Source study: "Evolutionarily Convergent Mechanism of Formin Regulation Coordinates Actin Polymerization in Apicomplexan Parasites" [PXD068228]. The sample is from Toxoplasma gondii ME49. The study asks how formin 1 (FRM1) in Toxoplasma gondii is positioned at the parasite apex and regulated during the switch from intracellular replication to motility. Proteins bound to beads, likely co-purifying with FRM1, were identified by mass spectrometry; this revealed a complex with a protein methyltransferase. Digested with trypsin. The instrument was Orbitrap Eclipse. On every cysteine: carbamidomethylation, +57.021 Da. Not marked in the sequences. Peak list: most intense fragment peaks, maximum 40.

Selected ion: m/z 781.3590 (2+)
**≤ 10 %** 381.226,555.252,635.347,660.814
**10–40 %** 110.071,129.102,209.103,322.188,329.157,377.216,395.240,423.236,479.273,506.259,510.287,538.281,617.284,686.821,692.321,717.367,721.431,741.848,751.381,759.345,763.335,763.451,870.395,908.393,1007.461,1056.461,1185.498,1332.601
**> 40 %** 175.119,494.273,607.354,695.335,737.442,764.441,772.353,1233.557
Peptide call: GDRPEVSEGEETTR
Probability: 99%
Modified residues: none
Monoisotopic mass: 1560.7016 Da
Precursor error: +1.2 ppm
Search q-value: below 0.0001
From protein: Transmembrane protein (TGME49_239610, A0A125YFL5)
Protein positions: 490-503
Organism: Toxoplasma gondii
Precursor neutral mass: 1560.703 Da
Residues whose order the peaks leave open: G1-D2, P4-E5, S7-E8, G9-E10
Interpreted peaks: 175.119 y1, 377.216 y3, 506.259 y4, 692.321 y6, 908.393 y8, 1007.461 y9, 1233.557 y11, 617.284 y11++, 695.335 y12++, 329.157 b3, 555.252 b5, 870.395 b8, 1056.461 b10, 1185.498 b11, 686.821 y12-NH3++, 772.353 precursor-H2O++